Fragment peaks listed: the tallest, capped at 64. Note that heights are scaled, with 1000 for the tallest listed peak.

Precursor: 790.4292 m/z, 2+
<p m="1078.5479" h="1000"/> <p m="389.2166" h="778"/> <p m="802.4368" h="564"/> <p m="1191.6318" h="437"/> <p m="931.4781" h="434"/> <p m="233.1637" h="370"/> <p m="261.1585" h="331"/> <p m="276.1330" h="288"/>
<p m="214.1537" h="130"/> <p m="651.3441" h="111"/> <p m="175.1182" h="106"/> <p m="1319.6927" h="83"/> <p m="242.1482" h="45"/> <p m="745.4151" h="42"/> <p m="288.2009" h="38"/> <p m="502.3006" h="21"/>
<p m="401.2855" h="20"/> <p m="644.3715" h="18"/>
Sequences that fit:
* FLLKNGFEEIQGGK (90%)
Modifications: none
Molecular formula: C73H114N18O21
Calculated mass: 1578.8406 Da
Matched intensity: 69%
Residues whose order the peaks leave open: F1-L2, L3-E9, G12-K14
What each peak is: 389.22 is y4, 502.30 is y5, 261.16 is b2, 1078.55 is b9, 1191.63 is b10, 1319.69 is b11, 651.34 is b11-H2O²⁺, 233.16 is a2, 214.15 is int IQ-CO, 242.15 is int IQ

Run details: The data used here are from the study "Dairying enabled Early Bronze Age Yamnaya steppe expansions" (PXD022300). Experimental condition: organism: Homo sapiens; material: dental calculus (ancient). The digesting enzyme was trypsin. Note that the instrument was Q Exactive HF.